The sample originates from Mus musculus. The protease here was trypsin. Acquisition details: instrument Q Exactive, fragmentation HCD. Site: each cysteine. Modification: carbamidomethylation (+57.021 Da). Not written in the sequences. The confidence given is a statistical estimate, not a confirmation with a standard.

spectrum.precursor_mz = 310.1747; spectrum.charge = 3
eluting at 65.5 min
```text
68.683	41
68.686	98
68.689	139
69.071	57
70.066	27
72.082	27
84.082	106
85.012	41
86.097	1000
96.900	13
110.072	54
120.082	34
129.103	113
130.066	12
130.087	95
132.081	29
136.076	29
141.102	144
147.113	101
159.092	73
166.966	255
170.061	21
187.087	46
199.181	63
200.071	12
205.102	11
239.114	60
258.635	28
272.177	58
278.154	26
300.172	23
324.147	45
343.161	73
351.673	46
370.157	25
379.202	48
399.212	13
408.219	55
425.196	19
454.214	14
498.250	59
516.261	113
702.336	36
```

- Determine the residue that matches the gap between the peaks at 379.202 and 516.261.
  Delta = 137.059; match: histidine (H) (residue mass 137.059).

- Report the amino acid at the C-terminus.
  The residue is lysine (K).

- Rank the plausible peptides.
  #1 ILWHTMK	high

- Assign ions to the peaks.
  84.082 (imm. K-17), 86.097 (imm. L/I), 110.072 (imm. H), 129.103 (y1-18), 130.087 (y1-17), 147.113 (y1), 159.092 (imm. W), 199.181 (a2), 239.114 (internal-HT), 258.635 (y4^2+), 272.177 (internal-LW-28), 278.154 (y2), 300.172 (internal-LW), 324.147 (internal-WH), 343.161 (y5-17^2+), 351.673 (y5^2+), 370.157 (internal-HTM), 379.202 (y3), 399.212 (y6-18^2+), 408.219 (y6^2+), 425.196 (internal-WHT), 498.250 (y4-18), 516.261 (y4), 702.336 (y5)

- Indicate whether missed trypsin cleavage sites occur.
  None.

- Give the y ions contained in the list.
  y1, y2, y3, y4, y5 and y6.

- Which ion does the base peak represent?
  m/z 86.097 corresponds to imm. L/I, i.e. the immonium ion of leucine or isoleucine.

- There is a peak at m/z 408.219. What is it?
  That's y6^2+ at m/z 408.219, in other words the last 6 residues (LWHTMK), charge 2+.